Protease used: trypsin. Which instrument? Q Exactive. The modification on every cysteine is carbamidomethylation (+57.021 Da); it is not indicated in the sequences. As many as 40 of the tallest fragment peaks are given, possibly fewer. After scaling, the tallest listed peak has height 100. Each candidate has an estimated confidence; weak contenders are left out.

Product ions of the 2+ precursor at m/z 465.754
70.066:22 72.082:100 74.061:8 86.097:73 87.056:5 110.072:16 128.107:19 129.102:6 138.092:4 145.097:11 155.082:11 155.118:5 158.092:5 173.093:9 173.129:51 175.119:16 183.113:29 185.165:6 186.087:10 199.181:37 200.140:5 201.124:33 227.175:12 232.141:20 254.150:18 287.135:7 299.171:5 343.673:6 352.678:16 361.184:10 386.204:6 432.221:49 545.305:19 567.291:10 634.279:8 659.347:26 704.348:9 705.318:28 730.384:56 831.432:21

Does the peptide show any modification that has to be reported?
No modification to report.

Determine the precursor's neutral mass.
That works out to 929.493 Da: (m/z − 1.00728) × 2.

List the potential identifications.
1) VTANIAEGR	99%

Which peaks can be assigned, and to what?
72.08: Imm-V; 86.10: Imm-L/I; 730.38: y7; 173.13: a2; 432.22: y4; 201.12: b2; 183.11: b2-H2O; 659.35: y6; 831.43: y8; 232.14: y2; 545.31: y5; 254.15: b3-H2O; 175.12: y1; 155.08: int TA-H2O; 145.10: int TA-CO; 186.09: int AN; 361.18: y3; 173.09: int TA; 74.06: Imm-T; 287.14: int TAN; 386.20: b4; 87.06: Imm-N; 158.09: y1-NH3; 299.17: int ANI

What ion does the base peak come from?
m/z 72.082 is Imm-V: the immonium ion of valine.

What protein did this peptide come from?
Signal recognition particle receptor FtsY (ftsY, A1B3C1), residues 98 to 106.